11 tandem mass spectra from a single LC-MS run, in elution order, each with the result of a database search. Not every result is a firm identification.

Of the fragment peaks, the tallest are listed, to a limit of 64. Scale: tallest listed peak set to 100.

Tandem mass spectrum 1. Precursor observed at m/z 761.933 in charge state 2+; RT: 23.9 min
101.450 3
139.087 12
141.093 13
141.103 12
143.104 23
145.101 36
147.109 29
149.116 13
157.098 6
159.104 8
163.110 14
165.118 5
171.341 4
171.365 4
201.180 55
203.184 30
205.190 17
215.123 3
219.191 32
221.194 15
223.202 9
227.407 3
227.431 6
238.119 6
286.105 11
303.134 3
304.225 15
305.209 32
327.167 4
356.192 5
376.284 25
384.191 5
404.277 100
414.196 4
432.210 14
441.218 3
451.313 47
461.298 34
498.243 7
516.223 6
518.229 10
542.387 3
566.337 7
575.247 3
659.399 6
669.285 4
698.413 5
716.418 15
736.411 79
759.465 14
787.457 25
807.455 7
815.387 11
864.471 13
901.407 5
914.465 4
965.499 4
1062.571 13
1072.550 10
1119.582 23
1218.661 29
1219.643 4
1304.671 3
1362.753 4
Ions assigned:
y1 +K[+304.2054]	451.313
y2 +D	566.337
y4 +P[+15.9949]G	736.411
y5 +A	807.455
y6 +G	864.471
y8 +PT	1062.571
y9 +G	1119.582
b1 +[+304.2054]-V	404.277
b2 +G	461.298
b4 +PT	659.399
b5 +G	716.418
b6 +A	787.457
b9 +P[+15.9949]GD	1072.550
b5-H2O	698.413
a1	376.284
a6	759.465
PTGA internal	327.167
tag ion	305.209
Best match: [+304.2054]-VGPTGAP[+15.9949]GDK[+304.2054] (0.75); none of these (0.25)
Measured neutral mass: 1521.851 Da

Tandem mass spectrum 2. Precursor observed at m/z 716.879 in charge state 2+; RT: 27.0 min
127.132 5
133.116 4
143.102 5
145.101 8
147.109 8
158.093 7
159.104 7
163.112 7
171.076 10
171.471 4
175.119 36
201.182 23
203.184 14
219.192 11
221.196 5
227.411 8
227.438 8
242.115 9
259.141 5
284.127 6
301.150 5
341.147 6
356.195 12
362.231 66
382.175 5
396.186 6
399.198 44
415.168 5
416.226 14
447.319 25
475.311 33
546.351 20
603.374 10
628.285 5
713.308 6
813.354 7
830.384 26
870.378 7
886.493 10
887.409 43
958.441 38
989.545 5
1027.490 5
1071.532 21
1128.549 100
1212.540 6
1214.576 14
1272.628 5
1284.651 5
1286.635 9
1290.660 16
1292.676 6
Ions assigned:
y1 +R	175.119
y4 +P[+15.9949]GA	416.226
y8	830.384
y9 +G	887.409
y10 +A	958.441
y11 +L	1071.532
b1 +[+304.2054]-G	362.231
b2 +L	475.311
b3 +A	546.351
b4 +G	603.374
b7 +P[+15.9949]P[+15.9949]G	886.493
y1-NH3	158.093
y4-NH3	399.198
y8-NH3	813.354
y9-NH3	870.378
a2	447.319
GP[+15.9949] internal	171.076
AGP[+15.9949] internal	242.115
GP[+15.9949]P[+15.9949] internal	284.127
GP[+15.9949]P[+15.9949]G internal	341.147
P[+15.9949]P[+15.9949]GM internal	415.168
Best match: [+304.2054]-GLAGP[+15.9949]P[+15.9949]GMP[+15.9949]GAR (0.65); [+304.2054]-GLAGPP[+15.9949]GM[+15.9949]P[+15.9949]GAR (0.10); none of these (0.25)
These differ only in where the modification sits.
Measured neutral mass: 1431.743 Da

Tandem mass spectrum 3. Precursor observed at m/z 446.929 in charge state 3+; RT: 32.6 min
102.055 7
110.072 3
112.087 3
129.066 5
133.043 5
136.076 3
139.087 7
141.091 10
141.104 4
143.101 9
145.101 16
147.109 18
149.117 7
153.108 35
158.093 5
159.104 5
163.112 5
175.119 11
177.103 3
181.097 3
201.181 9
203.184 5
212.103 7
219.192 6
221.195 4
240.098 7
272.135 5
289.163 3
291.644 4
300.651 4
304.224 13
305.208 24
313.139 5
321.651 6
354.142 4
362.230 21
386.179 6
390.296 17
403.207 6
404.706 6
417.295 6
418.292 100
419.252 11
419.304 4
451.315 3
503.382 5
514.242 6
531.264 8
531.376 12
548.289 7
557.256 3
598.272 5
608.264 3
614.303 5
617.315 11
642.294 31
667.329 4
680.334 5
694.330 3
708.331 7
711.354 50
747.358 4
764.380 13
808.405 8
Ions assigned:
y1 +R	175.119
y2 +N	289.163
y3 +N	403.207
y4 +Q	531.264
y5 +T[-18.0106]	614.303
y6 +P	711.354
y7 +P	808.405
y7++	404.706
b1 +[+304.2054]-L	418.292
b2 +L	531.376
y1-NH3	158.093
y2-NH3	272.135
y3-NH3	386.179
y4-NH3	514.242
y6-NH3	694.330
a1	390.296
a2	503.382
imm. R-NH3	112.087
Best match: [+304.2054]-LLPPT[-18.0106]QNNR (0.90)
Formula: C52[13C]7H99N18[15N]O16 | Intensity explained: 40% | Measured neutral mass: 1337.765 Da

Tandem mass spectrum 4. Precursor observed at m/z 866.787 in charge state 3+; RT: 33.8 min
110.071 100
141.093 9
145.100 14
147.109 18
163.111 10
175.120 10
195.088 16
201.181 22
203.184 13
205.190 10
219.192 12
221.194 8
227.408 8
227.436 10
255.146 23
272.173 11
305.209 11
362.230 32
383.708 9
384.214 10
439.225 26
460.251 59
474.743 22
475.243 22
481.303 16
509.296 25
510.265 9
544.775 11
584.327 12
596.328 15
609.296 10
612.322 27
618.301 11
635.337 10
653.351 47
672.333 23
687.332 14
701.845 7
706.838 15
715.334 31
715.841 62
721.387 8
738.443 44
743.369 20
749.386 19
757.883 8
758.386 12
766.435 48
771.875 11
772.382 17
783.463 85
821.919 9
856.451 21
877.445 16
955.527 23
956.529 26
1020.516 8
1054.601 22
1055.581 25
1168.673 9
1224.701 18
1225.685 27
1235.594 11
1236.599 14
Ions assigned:
y1 +R	175.120
y2 +P	272.173
y4 +TS	460.251
y6 +PD	672.333
y7 +A	743.369
y8 +I	856.451
y9 +V	955.527
y10 +V	1054.601
y12 +GL	1224.701
b3 +[+304.2054]-SGY	612.322
b4 +H	749.386
b5 +Q	877.445
b5++	439.225
b6++ +A	474.743
b7++ +A	510.265
b9 +SE	1235.594
b9++	618.301
b11++ +HG	715.334
b12++ +L	771.875
y2-NH3	255.146
b8-H2O++	544.775
b9-H2O++	609.296
b11-NH3++	706.838
a3	584.327
HG internal	195.088
imm. H	110.071
b6++ iso1	475.243
b11++ iso1	715.841
b12++ iso1	772.382
y9 iso1	956.529
b9 iso1	1236.599
Best match: [+304.2054]-SGYHQAASEHGLVVIAPDTSPR at M+2 (0.99)
Formula: C106[13C]7H178N33[15N]O36 | Intensity explained: 54% | Measured neutral mass: 2597.339 Da (M+2 peak)

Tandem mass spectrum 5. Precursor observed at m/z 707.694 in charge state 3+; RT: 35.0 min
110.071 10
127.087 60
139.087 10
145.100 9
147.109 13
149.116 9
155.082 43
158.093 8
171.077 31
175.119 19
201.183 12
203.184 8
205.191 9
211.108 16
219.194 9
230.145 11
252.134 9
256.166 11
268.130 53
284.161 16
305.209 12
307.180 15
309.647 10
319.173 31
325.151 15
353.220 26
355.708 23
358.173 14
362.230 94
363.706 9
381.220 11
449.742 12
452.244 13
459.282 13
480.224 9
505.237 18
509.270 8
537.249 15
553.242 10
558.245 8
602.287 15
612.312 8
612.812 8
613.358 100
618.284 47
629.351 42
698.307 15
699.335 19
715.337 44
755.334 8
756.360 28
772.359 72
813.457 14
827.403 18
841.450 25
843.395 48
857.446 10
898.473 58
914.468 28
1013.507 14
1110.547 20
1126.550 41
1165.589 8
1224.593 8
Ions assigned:
y1 +R	175.119
y3 +SG	319.173
y5 +GE	505.237
y6 +P[+15.9949]	618.284
y6++	309.647
y7 +P	715.337
y7++	358.173
y8 +G	772.359
y9 +A	843.395
y11 +GL	1013.507
y12 +P[+15.9949]	1126.550
y13++ +P	612.312
b1 +[+304.2054]-G	362.230
b2 +P	459.282
b4 +PG	613.358
b6 +PM	841.450
b7 +G	898.473
b10 +PP[+15.9949]G	1165.589
y1-NH3	158.093
y7-NH3	698.307
y8-NH3	755.334
a6	813.457
PG-CO internal	127.087
PG internal	155.082
P[+15.9949]G internal	171.077
PP[+15.9949] internal	211.108
PPG internal	252.134
GPP[+15.9949] internal	268.130
P[+15.9949]GL internal	284.161
GPP[+15.9949]G internal	325.151
PPGPM internal	480.224
PP[+15.9949]GLAG internal	509.270
PPGPMG internal	537.249
PMGPP[+15.9949]G internal	553.242
y13++ iso1	612.812
Best match: [+304.2054]-GPPGPMGPP[+15.9949]GLAGPP[+15.9949]GESGR (0.70); none of these (0.30)
Measured neutral mass: 2120.060 Da

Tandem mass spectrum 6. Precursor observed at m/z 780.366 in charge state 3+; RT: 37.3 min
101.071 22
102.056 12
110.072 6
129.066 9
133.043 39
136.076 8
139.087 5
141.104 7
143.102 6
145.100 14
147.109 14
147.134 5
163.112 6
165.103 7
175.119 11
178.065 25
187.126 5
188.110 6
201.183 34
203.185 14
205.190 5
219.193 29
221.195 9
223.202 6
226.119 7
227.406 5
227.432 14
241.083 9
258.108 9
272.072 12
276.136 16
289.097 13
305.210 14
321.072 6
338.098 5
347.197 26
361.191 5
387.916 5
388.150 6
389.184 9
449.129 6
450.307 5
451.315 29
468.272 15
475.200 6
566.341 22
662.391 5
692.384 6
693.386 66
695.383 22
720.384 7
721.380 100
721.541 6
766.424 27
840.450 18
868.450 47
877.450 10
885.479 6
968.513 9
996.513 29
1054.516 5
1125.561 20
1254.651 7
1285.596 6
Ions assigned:
y1 +K[+304.2054]	451.315
y2 +D	566.341
y3 +E	695.383
y4 +A	766.424
y6 +C[+57.0215]Q	1054.516
b1 +[+304.2054]-Y	468.272
b4 +N[-17.0265]GV	721.380
b5 +F	868.450
b6 +Q	996.513
b7 +E	1125.561
b8 +C[+57.0215]	1285.596
y5-NH3	877.450
a4	693.386
a5	840.450
a6	968.513
C[+57.0215]C[+57.0215]Q internal	449.129
imm. Q	101.071
imm. E	102.056
imm. C(cam)	133.043
imm. Y	136.076
tag ion	305.210
Best match: [+304.2054]-YN[-17.0265]GVFQEC[+57.0215]C[+57.0215]QAEDK[+304.2054] (0.70); none of these (0.30)
Measured neutral mass: 2338.076 Da

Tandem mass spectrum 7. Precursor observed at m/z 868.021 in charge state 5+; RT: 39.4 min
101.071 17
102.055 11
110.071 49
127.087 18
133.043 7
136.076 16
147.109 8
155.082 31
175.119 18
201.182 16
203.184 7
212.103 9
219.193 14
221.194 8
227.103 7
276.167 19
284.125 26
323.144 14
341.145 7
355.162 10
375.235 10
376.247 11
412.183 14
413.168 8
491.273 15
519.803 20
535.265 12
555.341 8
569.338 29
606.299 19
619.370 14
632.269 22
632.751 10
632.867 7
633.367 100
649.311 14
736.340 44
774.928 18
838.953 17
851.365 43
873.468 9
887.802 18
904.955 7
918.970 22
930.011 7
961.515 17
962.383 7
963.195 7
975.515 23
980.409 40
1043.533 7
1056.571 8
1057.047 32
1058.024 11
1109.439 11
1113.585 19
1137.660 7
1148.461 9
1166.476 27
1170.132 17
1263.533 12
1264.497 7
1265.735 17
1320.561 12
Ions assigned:
y1 +R	175.119
y2 +T	276.167
y3 +V	375.235
y4 +C[+57.0215]	535.265
y5 +N	649.311
y6 +S	736.340
y7 +D	851.365
y8 +E	980.409
y9 +E	1109.439
y10 +G	1166.476
y11 +P	1263.533
y11++	632.269
y12 +G	1320.561
b1 +[+304.2054]-A	376.247
b2 +D	491.273
b3 +D	606.299
b4++ +K[+304.2054]	519.803
b5 +V	1137.660
b5++	569.338
b6 +Q	1265.735
b6++	633.367
b9++ +PGE	774.928
b10++ +Q	838.953
b11++ +C[+57.0215]	918.970
b12++ +L	975.515
b13++ +Y	1057.047
b14++ +I	1113.585
b15++ +L	1170.132
b18+++ +HAN	887.802
y10-H2O	1148.461
PG-CO internal	127.087
PG internal	155.082
NP internal	212.103
PE internal	227.103
PGE internal	284.125
HAN internal	323.144
NPE internal	341.145
PEQ internal	355.162
QPGE internal	412.183
PGEE internal	413.168
imm. Q	101.071
imm. E	102.055
imm. H	110.071
imm. C(cam)	133.043
imm. Y	136.076
Best match: [+304.2054]-ADDK[+304.2054]VQPGEQC[+57.0215]LYILHANPEQGPGEEDSNC[+57.0215]VTR at M+1 (0.90); [+304.2054]-ADDK[+304.2054]VQPGEQC[+57.0215]LYILHAN[+0.9840]PEQGPGEEDSNC[+57.0215]VTR (0.05)
The extra dalton could be deamidation or an isotope peak.
Formula: C168[13C]14H288N52[15N]2O64S2 | Intensity explained: 84% | Measured neutral mass: 4335.069 Da (M+1 peak)

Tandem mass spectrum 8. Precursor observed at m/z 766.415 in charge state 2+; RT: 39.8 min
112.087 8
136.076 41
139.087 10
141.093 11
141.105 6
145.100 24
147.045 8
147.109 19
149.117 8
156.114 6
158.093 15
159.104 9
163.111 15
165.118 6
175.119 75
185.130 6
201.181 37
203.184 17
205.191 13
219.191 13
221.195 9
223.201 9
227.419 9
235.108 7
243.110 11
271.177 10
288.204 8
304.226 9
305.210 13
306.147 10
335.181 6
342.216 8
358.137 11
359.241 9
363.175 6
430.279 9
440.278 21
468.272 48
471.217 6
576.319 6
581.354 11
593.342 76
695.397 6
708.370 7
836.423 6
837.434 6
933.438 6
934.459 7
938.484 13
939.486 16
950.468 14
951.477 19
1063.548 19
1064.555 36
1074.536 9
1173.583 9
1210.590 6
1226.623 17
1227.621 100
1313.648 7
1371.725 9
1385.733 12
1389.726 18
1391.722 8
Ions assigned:
y1 +R	175.119
y2 +L	288.204
y3 +A	359.241
y4 +A	430.279
y5 +Y	593.342
y6 +D	708.370
y7 +Q	836.423
y8 +N	950.468
y9 +L	1063.548
b1 +[+304.2054]-Y	468.272
b2 +L	581.354
b3 +N	695.397
b5 +QD	938.484
y1-NH3	158.093
y2-NH3	271.177
y3-NH3	342.216
y5-NH3	576.319
y8-NH3	933.438
b8-NH3	1226.623
a1	440.278
AL internal	185.130
YA internal	235.108
NQ internal	243.110
YAA internal	306.147
NQD internal	358.137
LNQD internal	471.217
imm. R-NH3	112.087
imm. Y	136.076
tag ion	305.210
y7 iso1	837.434
b5 iso1	939.486
y8 iso1	951.477
y9 iso1	1064.555
b8-NH3 iso1	1227.621
Best match: [+304.2054]-YLNQDYAALR at M+1 (0.99)
Formula: C62[13C]7H107N18[15N]O20 | Intensity explained: 67% | From protein: Calpain-2 catalytic subunit (CAPN2, A0A452F4J5) | Taxon: Capra hircus | Measured neutral mass: 1530.815 Da (M+1 peak)

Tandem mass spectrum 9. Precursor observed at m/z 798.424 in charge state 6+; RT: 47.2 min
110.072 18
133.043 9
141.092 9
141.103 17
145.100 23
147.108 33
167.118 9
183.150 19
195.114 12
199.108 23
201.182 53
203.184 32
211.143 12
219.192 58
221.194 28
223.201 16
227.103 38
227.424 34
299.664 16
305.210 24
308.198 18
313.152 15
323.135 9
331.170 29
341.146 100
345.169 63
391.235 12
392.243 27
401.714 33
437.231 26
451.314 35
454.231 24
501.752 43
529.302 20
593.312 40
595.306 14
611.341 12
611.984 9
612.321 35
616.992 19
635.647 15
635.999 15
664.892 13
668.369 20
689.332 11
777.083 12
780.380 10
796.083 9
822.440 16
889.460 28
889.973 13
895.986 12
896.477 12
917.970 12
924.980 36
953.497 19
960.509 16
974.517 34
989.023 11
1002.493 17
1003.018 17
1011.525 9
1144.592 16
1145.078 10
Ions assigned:
y1 +K[+304.2054]	451.314
y2 +C[+57.0215]	611.341
y4 +E[+57.0215]V	896.477
y5++ +K[+304.2054]	664.892
y8++ +AED	822.440
y9++ +F	895.986
y10++ +D	953.497
y10+++	635.999
y11++ +A	989.023
b1 +[+304.2054]-S	392.243
b2 +H	529.302
b3 +C[+57.0215]	689.332
b3++	345.169
b4++ +I	401.714
b5++ +A	437.231
b6 +E	1002.493
b6++	501.752
b10++	889.460
b10+++	593.312
b11++ +A	924.980
b11+++	616.992
b12++ +V	974.517
b15++ +PEN	1144.592
LPP internal	308.198
PEN-H2O internal	323.135
PEN internal	341.146
PENL internal	454.231
PPLTAD internal	595.306
imm. H	110.072
imm. C(cam)	133.043
tag ion	305.210
Best match: [+304.2054]-SHC[+57.0215]IAEIDK[+304.2054]DAVPENLPPLTADFAEDK[+304.2054]E[+57.0215]VC[+57.0215]K[+304.2054] (0.70); none of these (0.30)
Measured neutral mass: 4784.500 Da

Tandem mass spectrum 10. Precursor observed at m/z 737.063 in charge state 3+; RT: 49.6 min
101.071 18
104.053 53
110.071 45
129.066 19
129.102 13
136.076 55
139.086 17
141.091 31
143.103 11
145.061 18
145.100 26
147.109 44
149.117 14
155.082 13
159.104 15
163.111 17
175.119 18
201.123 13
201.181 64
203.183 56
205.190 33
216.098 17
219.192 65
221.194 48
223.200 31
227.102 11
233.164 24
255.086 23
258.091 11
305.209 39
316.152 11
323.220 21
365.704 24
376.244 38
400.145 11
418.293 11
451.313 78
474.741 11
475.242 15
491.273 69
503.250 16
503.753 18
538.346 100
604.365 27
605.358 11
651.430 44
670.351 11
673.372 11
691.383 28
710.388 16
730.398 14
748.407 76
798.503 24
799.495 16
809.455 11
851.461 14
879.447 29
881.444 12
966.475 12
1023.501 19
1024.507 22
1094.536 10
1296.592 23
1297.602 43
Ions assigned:
y1 +K[+304.2054]	451.313
y2 +S	538.346
y3 +I	651.430
y4 +F	798.503
b1 +[+304.2054]-A	376.244
b2 +D	491.273
b3 +L	604.365
b4 +S	691.383
b5 +G	748.407
b6 +M	879.447
b7 +S	966.475
b8 +G	1023.501
b9 +A	1094.536
b11 +SD	1296.592
b4-H2O	673.372
SGA internal	216.098
imm. M	104.053
tag ion	305.209
b8 iso1	1024.507
b11 iso1	1297.602
Best match: [+304.2054]-ADLSGMSGASDLFISK[+304.2054] at M+2 (0.99)
Formula: C82[13C]14H159N23[15N]2O31S | Intensity explained: 43% | Measured neutral mass: 2208.167 Da (M+2 peak)

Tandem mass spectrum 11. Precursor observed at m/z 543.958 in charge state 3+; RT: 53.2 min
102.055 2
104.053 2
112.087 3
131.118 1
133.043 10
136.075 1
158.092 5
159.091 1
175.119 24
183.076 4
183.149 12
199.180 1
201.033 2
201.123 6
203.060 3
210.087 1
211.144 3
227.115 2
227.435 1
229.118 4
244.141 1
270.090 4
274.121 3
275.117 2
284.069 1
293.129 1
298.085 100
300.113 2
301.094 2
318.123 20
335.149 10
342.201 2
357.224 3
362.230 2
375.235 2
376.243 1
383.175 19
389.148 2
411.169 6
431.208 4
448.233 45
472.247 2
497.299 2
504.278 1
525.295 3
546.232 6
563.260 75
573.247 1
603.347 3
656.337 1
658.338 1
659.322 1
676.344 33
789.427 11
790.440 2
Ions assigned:
y1 +R	175.119
y3 +SI	375.235
y4 +E	504.278
y5 +V	603.347
b1 +[+304.2054]-G	362.230
b2 +Y	525.295
b3 +M	656.337
y1-NH3	158.092
y3-H2O	357.224
a2	497.299
imm. E	102.055
imm. M	104.053
imm. R-NH3	112.087
imm. Y	136.075
Best match: [+304.2054]-GYMEQIVESIR at M+1 (0.85); none of these (0.15)
Formula: C64[13C]7H117N18[15N]O22S | Intensity explained: 12% | Measured neutral mass: 1628.852 Da (M+1 peak)

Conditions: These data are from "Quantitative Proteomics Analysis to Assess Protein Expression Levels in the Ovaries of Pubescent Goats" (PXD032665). This one is from Capra hircus. Sample conditions: strain: Anhui white goat; material: ovary; itraq mix: prepubertal and pubertal ovaries. Digestion protease: trypsin. Which instrument? Q Exactive HF.